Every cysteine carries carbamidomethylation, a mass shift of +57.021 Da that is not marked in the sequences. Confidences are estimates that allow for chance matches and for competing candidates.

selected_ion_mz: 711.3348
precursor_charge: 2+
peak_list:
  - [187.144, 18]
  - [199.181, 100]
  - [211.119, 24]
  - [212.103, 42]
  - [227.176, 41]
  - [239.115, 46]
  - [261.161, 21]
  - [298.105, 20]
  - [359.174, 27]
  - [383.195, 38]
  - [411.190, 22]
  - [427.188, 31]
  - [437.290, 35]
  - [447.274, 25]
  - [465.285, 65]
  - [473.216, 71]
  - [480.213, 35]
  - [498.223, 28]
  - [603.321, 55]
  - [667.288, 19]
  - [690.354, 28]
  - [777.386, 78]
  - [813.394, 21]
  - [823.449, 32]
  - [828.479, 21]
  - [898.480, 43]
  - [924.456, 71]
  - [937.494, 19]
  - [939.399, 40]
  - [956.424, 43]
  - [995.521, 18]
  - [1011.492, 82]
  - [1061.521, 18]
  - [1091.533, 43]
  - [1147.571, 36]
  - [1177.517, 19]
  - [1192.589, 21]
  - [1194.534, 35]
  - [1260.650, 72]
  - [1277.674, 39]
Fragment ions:
m/z 298.105: b3
m/z 383.195: a4
m/z 411.190: b4
m/z 480.213: b5-H2O
m/z 498.223: b5
m/z 603.321: y5
m/z 690.354: y6
m/z 777.386: y7
m/z 924.456: y8
m/z 1011.492: y9
Suggested sequence: [Gln->pyro-Glu]-QADLSFSSPVEMK
Est. probability: 0.99
Lower-ranked matches: none found
Precursor error: +0.4 ppm; Bond coverage: 6 of 12; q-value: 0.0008; Protein's organism: Mus musculus; Measured neutral mass: 1420.655 Da; Residues the ladder does not order: Q1-D3, P9-K13

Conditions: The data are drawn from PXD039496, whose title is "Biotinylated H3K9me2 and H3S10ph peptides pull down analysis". Species sampled: Mus musculus. Recorded for this sample: strain: EGFP-SSC cell line; material: spermatogonial stem cell lysate; time: 48 h differentiation co-culture; extract: biotin-streptavidin peptide pull-down, on-bead digest. The proteins were cleaved with trypsin. Acquisition was done on Orbitrap Fusion Lumos. Charge deconvolution was applied to those fragments whose charge was readable.